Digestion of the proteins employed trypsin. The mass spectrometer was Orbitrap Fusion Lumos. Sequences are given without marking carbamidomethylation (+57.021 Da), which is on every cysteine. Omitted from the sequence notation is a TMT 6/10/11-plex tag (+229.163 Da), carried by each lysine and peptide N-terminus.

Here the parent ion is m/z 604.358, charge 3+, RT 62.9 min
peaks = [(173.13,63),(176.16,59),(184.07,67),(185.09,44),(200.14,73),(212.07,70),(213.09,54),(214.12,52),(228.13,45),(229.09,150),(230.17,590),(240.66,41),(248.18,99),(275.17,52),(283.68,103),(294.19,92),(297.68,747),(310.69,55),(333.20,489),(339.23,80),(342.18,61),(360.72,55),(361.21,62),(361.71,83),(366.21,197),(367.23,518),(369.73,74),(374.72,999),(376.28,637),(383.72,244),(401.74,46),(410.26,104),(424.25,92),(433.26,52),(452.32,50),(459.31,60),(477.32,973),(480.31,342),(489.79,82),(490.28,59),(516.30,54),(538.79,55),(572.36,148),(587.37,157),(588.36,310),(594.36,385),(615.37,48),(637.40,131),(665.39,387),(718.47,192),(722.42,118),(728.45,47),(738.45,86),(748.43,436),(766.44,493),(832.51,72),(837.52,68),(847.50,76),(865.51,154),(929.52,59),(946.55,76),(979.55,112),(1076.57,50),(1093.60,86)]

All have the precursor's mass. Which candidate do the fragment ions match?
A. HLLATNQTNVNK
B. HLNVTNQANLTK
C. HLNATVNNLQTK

The answer is HLNATVNNLQTK, option C. b and y ions that find a matching peak: 4 for A, 7 for B and 19 for C.

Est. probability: 99%
What each peak is:
* 376.28 = y1
* 477.32 = y2
* 718.47 = y4
* 832.51 = y5
* 946.55 = y6
* 367.23 = b1
* 480.31 = b2
* 240.66 = b2^2+
* 594.36 = b3
* 297.68 = b3^2+
* 665.39 = b4
* 333.20 = b4^2+
* 766.44 = b5
* 383.72 = b5^2+
* 865.51 = b6
* 433.26 = b6^2+
* 979.55 = b7
* 490.28 = b7^2+
* 1093.60 = b8
* 459.31 = y2-H2O
* 587.37 = y3-H2O
* 588.36 = y3-NH3
* 294.19 = y3-H2O^2+
* 929.52 = y6-NH3
* 748.43 = b5-H2O
* 374.72 = b5-H2O^2+
* 847.50 = b6-H2O
* 424.25 = b6-H2O^2+
* 1076.57 = b8-NH3
* 538.79 = b8-NH3^2+
* 339.23 = a1
* 452.32 = a2
* 637.40 = a4
* 738.45 = a5
* 837.52 = a6
* 200.14 = int LN-CO
* 214.12 = int VN
* 228.13 = int LN
* 229.09 = int NN
* 342.18 = int NNL
* 230.17 = whole tag